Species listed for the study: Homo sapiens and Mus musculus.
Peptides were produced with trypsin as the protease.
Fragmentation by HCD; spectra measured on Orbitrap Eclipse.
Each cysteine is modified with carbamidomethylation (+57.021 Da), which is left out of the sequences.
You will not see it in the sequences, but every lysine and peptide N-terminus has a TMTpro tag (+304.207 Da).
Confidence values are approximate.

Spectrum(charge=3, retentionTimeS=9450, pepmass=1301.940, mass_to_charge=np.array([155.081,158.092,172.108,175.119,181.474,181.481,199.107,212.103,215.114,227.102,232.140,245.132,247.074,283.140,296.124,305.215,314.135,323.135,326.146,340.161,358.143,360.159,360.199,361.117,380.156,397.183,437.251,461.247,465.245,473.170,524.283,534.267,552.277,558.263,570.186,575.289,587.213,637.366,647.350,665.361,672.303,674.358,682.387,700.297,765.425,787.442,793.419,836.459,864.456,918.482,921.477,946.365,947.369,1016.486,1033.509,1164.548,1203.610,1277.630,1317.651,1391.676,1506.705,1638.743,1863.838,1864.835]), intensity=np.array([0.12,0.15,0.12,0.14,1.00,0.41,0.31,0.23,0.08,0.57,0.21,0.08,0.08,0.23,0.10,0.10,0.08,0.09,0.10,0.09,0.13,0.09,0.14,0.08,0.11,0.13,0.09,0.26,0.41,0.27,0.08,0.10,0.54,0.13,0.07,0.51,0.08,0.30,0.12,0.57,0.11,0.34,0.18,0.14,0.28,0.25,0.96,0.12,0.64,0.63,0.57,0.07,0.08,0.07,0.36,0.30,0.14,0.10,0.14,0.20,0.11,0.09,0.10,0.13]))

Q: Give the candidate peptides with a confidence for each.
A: CSLQAGPGQNPESQGGPAPEMDNLMDMLVNTQGR, probability 99%

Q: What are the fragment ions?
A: y1 175.119, y2 232.140, y3 360.199, y4 461.247, y5 575.289, y6 674.358, y7 787.442, y8 918.482, y9 1033.509, y10 1164.548, y11 1277.630, y12 1391.676, y13 1506.705, y16 1863.838, b1 465.245, b2 552.277, b3 665.361, b4 793.419, b5 864.456, b6 921.477, b9 1203.610, b10 1317.651, y1-NH3 158.092, y2-NH3 215.114, y5-NH3 558.263, b2-H2O 534.267, b3-H2O 647.350, a1 437.251, a2 524.283, a3 637.366, a4 765.425, a5 836.459, int. GP 155.081, int. PE-CO 199.107, int. NP 212.103, int. PE 227.102, int. LM 245.132, int. MD 247.074, int. PGQ 283.140, int. PES-H2O 296.124, int. PES 314.135, int. QNP 340.161, int. PEM 358.143, int. LMD 360.159, int. MDN 361.117, int. PGQN 397.183, int. PEMD 473.170, int. PEMDN 587.213, int. PEMDNL 700.297, intact tag 305.215, y16 M+1 1864.835

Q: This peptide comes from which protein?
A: Purkinje cell protein 2 (Pcp2, P12660, Mus musculus), residues 27 to 60.

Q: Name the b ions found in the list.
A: b1, b2, b3, b4, b5, b6, b9 and b10.